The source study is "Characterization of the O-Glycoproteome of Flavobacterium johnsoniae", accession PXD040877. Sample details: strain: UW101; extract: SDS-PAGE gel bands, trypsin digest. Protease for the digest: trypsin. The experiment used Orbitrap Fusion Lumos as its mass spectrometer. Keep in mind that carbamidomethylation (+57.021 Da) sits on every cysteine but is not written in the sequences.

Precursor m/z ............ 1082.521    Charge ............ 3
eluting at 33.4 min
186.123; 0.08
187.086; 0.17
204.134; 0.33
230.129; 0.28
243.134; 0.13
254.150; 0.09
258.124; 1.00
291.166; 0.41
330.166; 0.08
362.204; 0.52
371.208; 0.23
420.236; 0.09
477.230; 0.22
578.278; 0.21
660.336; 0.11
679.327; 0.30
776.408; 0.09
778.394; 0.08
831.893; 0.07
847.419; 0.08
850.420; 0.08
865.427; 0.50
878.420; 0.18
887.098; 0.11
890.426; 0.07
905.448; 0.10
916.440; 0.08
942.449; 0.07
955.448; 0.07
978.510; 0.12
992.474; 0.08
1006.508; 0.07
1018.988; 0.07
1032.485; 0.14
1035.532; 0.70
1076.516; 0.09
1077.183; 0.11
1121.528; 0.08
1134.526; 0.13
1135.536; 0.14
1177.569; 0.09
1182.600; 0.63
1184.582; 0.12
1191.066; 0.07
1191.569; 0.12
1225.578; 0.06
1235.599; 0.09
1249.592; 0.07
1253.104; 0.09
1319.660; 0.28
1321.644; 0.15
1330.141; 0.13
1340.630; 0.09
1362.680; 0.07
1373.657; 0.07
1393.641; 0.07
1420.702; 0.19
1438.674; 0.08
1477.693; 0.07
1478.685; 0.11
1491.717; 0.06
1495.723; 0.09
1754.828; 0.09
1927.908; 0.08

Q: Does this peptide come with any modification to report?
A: No, nothing to report.

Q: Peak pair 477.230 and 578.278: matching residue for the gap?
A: The gap comes to 101.048. The residue that fits is threonine (T), residue mass 101.048.

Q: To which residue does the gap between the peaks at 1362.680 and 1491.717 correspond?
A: Gap of 129.037 observed, consistent with residue mass 129.043 for glutamate (E).

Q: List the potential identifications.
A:
  AWLESPGHKENIEGNYTHFGISVTTDASGK (99%)

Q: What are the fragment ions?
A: 204.134 (y2+), 291.166 (y3+), 362.204 (y4+), 477.230 (y5+), 578.278 (y6+), 679.327 (y7+), 778.394 (y8+), 865.427 (y9+), 978.510 (y10+), 1035.532 (y11+), 1182.600 (y12+), 1319.660 (y13+), 660.336 (y13++), 1420.702 (y14+), 1754.828 (y17+), 942.449 (y18++), 1184.582 (y22++), 1253.104 (y23++), 1330.141 (y25++), 1373.657 (y26++), 258.124 (b2+), 371.208 (b3+), 878.420 (b8+), 1006.508 (b9+), 1249.592 (b11+), 1362.680 (b12+), 1491.717 (b13+), 831.893 (b15++), 1032.485 (b18++), 1134.526 (b20++), 1191.066 (b21++), 186.123 (y2-H2O+), 847.419 (y9-H2O+), 955.448 (b17-NH3++), 1225.578 (b22-H2O++), 230.129 (a2+), 850.420 (a8+), 1076.516 (parent-H2O+++), 243.134 (internal LE), 330.166 (internal LES), 420.236 (internal PGHK), 1191.569 (b21++ 13C)

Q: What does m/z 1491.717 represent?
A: m/z 1491.717 is assigned as b13+, that is, the first 13 residues (AWLESPGHKENIE), charge 1+.

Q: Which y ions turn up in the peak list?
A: y2, y3, y4, y5, y6, y7, y8, y9, y10, y11, y12, y13, y14, y17, y18, y22, y23, y25 and y26.

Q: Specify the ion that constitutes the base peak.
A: What appears at m/z 258.124 is b2+, namely the first 2 residues (AW), charge 1+.